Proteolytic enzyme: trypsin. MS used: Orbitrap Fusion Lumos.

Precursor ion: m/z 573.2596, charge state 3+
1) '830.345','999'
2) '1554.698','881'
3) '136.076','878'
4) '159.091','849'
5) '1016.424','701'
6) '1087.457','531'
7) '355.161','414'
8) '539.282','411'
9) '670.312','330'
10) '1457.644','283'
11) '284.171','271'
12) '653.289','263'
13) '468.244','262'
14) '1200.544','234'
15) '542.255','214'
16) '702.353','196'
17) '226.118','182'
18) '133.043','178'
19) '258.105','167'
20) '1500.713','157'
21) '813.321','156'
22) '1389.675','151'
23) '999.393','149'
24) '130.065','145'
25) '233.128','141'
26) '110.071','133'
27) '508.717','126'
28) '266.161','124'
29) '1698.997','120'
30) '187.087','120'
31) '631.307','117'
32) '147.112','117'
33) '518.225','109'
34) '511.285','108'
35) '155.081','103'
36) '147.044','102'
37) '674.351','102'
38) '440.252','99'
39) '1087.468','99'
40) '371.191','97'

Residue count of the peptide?
Residues: 14.

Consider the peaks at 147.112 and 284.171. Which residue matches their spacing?
Difference 137.059, in line with histidine (H) (residue mass 137.059).

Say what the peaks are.
- y1 +K, 147.11
- y2 +H, 284.17
- y4 +EE, 542.26
- y5 +Q, 670.31
- y6 +C(+57.02), 830.35
- y7 +W, 1016.42
- y7^2+, 508.72
- y8 +A, 1087.46
- y9 +L, 1200.54
- y12 +GAE, 1457.64
- y13 +P, 1554.70
- b5, 518.23
- b6 +L, 631.31
- y2-H2O, 266.16
- y5-NH3, 653.29
- y6-NH3, 813.32
- y7-NH3, 999.39
- a2, 233.13
- internal PG, 155.08
- internal PGA, 226.12
- internal PGAE, 355.16
- internal GAEL, 371.19
- internal PGAEL, 468.24
- internal PGAELA, 539.28
- imm. H, 110.07
- imm. C(cam), 133.04
- imm. Y, 136.08
- imm. W, 159.09

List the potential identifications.
YPGAELAWC(+57.02)QEEHK (confident)

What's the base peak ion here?
Assignment for m/z 830.345: y6, i.e. the last 6 residues (CQEEHK), charge 1+.

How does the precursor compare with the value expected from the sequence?
Referenced to the computed m/z of 573.2595, the error is +0.2 ppm.